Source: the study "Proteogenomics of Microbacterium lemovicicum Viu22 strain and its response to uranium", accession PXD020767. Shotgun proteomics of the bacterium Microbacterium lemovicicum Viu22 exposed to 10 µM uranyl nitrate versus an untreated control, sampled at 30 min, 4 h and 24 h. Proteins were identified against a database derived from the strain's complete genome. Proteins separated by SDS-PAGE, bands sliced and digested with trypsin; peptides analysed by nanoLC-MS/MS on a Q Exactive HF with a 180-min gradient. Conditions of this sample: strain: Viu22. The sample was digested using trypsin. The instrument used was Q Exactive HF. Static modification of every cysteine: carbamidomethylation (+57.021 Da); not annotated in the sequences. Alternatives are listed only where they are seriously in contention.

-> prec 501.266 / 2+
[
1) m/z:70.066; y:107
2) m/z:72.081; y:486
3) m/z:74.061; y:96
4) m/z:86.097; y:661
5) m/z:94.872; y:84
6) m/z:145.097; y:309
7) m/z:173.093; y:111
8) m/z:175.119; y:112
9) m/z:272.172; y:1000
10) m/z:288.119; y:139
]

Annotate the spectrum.
175.119 = y(1), 272.172 = y(2), 173.093 = b(2), 288.119 = b(3), 74.061 = a(1), 145.097 = a(2), 70.066 = imm. P, 86.097 = imm. L/I

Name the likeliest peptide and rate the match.
  TADILTDPR (confidence 99%)

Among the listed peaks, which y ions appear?
y1 and y2.

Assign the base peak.
m/z 272.172 is y(2): the last 2 residues (PR), charge 1+.